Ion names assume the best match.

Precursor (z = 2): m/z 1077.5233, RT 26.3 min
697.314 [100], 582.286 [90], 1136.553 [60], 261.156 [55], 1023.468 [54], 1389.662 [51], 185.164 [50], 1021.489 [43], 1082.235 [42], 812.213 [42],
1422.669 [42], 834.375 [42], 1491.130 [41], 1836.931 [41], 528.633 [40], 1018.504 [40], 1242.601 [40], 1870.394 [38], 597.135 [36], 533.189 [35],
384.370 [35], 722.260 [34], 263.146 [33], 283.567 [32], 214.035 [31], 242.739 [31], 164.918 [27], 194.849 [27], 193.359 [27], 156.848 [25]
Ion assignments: y2 = 261.156, y5 = 582.286, y6 = 697.314, y7 = 834.375, y9 = 1018.504, y12 = 1389.662, b9 = 1023.468, b10 = 1136.553, y11-18 = 1242.601, a2 = 185.164
Best match: IVEQGTHEELIAHN[Deamidated]GTYNK (prob. 0.90)
Modifications: deamidation on N14
Chemical formula: C93H144N26O33
Monoisotopic mass: 2153.0389 Da
Error: -3.2 ppm
Matched intensity: 45%
Cleavages seen: 7 of 18
Protein match: ABC transporter related (Fjoh_0115, A5FNR8)
Location: 582-600
Observed mass: 2153.032 Da

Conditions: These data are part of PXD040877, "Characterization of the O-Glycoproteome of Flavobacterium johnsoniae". organism=Flavobacterium johnsoniae UW101. Sample details: strain: UW101; extract: SDS-PAGE gel bands, trypsin digest. The proteins were cleaved with trypsin. Instrument = Orbitrap Fusion Lumos.